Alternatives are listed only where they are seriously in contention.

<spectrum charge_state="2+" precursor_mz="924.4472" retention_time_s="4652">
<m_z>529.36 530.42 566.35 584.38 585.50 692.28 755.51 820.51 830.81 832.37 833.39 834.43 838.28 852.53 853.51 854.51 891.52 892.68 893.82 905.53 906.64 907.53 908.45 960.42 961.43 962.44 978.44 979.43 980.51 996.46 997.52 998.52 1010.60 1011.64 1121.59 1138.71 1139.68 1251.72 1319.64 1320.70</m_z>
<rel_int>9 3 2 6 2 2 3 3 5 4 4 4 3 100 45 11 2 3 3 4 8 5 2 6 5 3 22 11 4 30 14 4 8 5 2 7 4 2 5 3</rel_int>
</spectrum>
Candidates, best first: {"TSM[+15.9949]C[+71.0371]SIQSAPPEPATLK": "40%"}
Precursor neutral mass: 1846.880 Da
Fragment assignments: 529.36 = y5 | 755.51 = y7 | 852.53 = y8 | 1010.60 = y10 | 1138.71 = y11 | 1251.72 = y12 | 838.28 = b7 | 996.46 = b9 | 1319.64 = b12 | 905.53 = y9-H2O | 906.64 = y9-NH3 | 1121.59 = y11-NH3 | 692.28 = b6-H2O | 820.51 = b7-H2O | 978.44 = b9-H2O | 530.42 = y5 isotope | 853.51 = y8 isotope | 997.52 = b9 isotope | 1011.64 = y10 isotope | 1139.68 = y11 isotope

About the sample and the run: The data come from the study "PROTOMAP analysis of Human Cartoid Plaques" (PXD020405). The origin of the sample is Homo sapiens. Recorded for this sample: material: carotid atherosclerotic plaque tissue; clinical group: carotid atherosclerosis; method: SDS-PAGE in-gel tryptic digest, label-free LC-MS/MS; fraction: gel band 4. Protein digestion was performed with trypsin. MS2 fragmentation method: CID. Low-resolution MS/MS; allow 0.5 m/z on fragment masses.